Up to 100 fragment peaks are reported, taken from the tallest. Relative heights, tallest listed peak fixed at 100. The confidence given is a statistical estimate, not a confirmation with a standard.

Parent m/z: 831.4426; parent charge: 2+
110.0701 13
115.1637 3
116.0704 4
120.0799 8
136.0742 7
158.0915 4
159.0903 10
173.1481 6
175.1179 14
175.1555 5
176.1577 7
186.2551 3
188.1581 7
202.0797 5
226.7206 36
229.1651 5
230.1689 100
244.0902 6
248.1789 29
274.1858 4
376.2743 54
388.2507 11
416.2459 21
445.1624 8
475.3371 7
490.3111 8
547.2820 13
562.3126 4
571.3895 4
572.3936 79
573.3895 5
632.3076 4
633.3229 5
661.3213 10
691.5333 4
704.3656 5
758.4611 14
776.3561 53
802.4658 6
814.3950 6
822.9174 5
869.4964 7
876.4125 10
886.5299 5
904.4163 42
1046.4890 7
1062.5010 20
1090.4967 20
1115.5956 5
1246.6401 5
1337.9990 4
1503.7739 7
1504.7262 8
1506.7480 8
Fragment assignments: y(1) +K[TMT6plex] 376.2743; y(2) +V 475.3371; y(3) +P 572.3936; y(4) +W 758.4611; y(5) +Q 886.5299; y(7) +ND 1115.5956; y(8) +M 1246.6401; b(1) +[TMT6plex]-W 416.2459; b(2) +M 547.2820; b(3) +N 661.3213; b(4) +D 776.3561; b(5) +Q 904.4163; b(6) +W 1090.4967; y(5)-NH3 869.4964; a(1) 388.2507; a(3) 633.3229; a(5) 876.4125; a(6) 1062.5010; parent-NH3^2 822.9174; internal DQ 244.0902; immonium W 159.0903; intact tag 230.1689; y(3) iso1 573.3895
Leading candidate: [TMT6plex]-WMNDQWPVK[TMT6plex] (99%)
Modified residues: a TMT 6/10/11-plex tag on the N-terminus and a TMT 6/10/11-plex tag on K9 | Formula: C72[13C]8H118N16[15N]2O18S | Calculated monoisotopic mass: 1660.8801 Da | Bond coverage: 8 of 8 | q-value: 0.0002 | Observed mass: 1660.871 Da

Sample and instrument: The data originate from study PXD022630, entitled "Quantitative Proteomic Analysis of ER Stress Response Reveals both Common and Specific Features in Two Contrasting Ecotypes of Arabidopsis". Species sampled: Arabidopsis thaliana. Conditions of this sample: material: whole seedlings. The protease here was trypsin. The peptide ions were fragmented by HCD; the mass spectrometer was Q Exactive.